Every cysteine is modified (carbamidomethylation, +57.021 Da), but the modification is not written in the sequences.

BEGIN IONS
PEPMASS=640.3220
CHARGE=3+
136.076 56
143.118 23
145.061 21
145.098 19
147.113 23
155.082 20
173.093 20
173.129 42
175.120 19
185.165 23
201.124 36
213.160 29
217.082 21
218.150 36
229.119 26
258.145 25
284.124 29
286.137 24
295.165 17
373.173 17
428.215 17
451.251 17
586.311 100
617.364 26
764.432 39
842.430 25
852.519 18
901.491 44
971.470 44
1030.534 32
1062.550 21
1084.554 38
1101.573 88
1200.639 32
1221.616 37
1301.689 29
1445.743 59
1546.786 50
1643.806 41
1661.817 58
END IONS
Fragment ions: y(1) +K at 147.113, y(2) +A at 218.150, y(6) at 617.364, y(7) +F at 764.432, y(8) +H at 901.491, y(8) 2+ at 451.251, y(9) +E at 1030.534, y(10) +A at 1101.573, y(11) +V at 1200.639, y(12) +T at 1301.689, y(14) +GS at 1445.743, y(15) +T at 1546.786, y(16) +D at 1661.817, b(2) +SG at 145.061, b(3) +L at 258.145, b(4) +D at 373.173, y(2)-NH3 at 201.124, y(10)-NH3 at 1084.554, y(16)-H2O at 1643.806, DT internal at 217.082, LD internal at 229.119
Best hit: SGLDTGSTVAEHFAQSIAK (99%)
Mods: none; Calculated mass: 1917.9432 Da; Mass error: +0.5 ppm; Share of listed intensity explained: 57%; Bond coverage: 13 of 18; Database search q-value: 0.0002; Taxon: Streptomyces rimosus; Residues the ladder does not order: S1-G2, G6-S7, A14-I17

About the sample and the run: Source organism: Streptomyces rimosus subsp. rimosus. Experimental condition: material: cells. Proteins were cut into peptides with trypsin. These spectra were measured on Q Exactive HF. Charge deconvolution was applied to those fragments whose charge was readable.